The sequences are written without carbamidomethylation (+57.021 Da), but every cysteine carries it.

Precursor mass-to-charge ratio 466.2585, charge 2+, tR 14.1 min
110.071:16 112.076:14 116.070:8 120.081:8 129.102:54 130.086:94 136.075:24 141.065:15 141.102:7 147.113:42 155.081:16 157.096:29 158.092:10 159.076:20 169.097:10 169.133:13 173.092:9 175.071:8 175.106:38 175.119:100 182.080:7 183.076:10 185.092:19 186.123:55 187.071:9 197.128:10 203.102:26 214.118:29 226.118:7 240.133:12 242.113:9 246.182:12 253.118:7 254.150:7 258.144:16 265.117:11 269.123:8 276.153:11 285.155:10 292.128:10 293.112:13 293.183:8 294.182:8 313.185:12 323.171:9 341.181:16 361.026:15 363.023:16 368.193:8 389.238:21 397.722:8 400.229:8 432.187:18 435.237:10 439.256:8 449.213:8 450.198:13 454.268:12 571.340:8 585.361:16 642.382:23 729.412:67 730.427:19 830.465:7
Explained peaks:
mz,ion
129.10,y1-H2O
130.09,y1-NH3
147.11,y1
175.11,a2
185.09,b2-H2O
203.10,b2
242.11,internal SGP
254.15,internal GPV
258.14,y2-H2O
276.15,y2
293.18,y5++
313.19,y6-NH3++
341.18,internal SGPV
389.24,y3
439.26,internal PVLE
585.36,y5
642.38,y6
729.41,y7
830.47,y8
Rank 1: TTSGPVLEK (prob. 99%)
Elemental formula: C40H70N10O15
Theoretical neutral mass: 930.5022 Da
Share of listed intensity explained: 42%
Cleavages seen: 7 of 8
Precursor neutral mass: 930.502 Da
Order taken from the database: P5-V6

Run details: The digestion used trypsin. For these measurements the instrument was Q Exactive and fragmentation was done by HCD.